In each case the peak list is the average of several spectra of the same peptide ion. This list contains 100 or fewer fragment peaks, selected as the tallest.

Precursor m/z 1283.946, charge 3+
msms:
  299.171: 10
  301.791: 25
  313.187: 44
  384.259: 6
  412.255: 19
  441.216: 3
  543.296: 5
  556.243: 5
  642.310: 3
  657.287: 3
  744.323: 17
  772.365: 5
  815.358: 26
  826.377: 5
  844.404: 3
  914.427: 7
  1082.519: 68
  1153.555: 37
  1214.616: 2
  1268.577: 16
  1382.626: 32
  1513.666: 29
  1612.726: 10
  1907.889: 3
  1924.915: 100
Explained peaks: 441.216 (y(3) +YMK), 556.243 (y(4) +D), 657.287 (y(5) +T), 744.323 (y(6) +S), 815.358 (y(7) +A), 914.427 (y(8) +V), 1082.519 (y(10) +PA), 1153.555 (y(11) +A), 1268.577 (y(12) +D), 1382.626 (y(13) +N), 1513.666 (y(14) +M), 1612.726 (y(15) +V), 1924.915 (y(18) +IAQ), 1907.889 (b(15)-H2O), 299.171 (internal AQV), 313.187 (internal IAQ), 412.255 (internal IAQV)
Suggested sequence: RWN(deam)MLHPM(ox)ETPRVPYIAQVMNDAPAVASTDYMK
Est. probability: 50%
Could also be: RWN(deam)M(ox)LHPMETPRVPYIAQVMNDAPAVASTDYMK (35%)
These differ only in where the modification sits.

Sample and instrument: The biological source of the sample is Escherichia coli. The spectra were recorded with HCD fragmentation.